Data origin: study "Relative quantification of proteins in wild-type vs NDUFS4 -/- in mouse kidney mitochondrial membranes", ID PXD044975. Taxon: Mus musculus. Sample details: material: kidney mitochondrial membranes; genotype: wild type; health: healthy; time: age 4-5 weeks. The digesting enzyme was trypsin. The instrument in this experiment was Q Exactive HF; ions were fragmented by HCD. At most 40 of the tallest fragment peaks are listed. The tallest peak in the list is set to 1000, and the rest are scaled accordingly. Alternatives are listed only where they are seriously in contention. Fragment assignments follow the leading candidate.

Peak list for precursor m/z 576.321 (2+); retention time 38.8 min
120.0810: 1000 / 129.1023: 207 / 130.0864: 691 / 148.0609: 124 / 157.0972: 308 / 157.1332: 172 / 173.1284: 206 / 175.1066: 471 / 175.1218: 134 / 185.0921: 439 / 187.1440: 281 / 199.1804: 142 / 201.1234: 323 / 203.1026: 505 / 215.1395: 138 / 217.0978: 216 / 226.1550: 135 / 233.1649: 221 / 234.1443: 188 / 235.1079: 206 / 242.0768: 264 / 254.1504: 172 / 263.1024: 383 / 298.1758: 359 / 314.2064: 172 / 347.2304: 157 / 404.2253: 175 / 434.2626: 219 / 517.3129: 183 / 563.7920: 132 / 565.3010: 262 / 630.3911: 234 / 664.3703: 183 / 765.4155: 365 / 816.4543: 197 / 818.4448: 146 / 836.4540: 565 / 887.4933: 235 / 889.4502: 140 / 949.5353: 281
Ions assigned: 234.1443 is y2, 347.2304 is y3, 434.2626 is y4, 565.3010 is y5, 664.3703 is y6, 765.4155 is y7, 836.4540 is y8, 949.5353 is y9, 203.1026 is b2, 129.1023 is y1-H2O, 130.0864 is y1-NH3, 818.4448 is y8-H2O, 185.0921 is b2-H2O, 298.1758 is b3-H2O, 175.1066 is a2, 173.1284 is internal TV-CO, 187.1440 is internal TI-CO, 201.1234 is internal TV, 215.1395 is internal TI
Likeliest peptide: TTIATVMSLSK (0.99)
Neutral mass: 1150.627 Da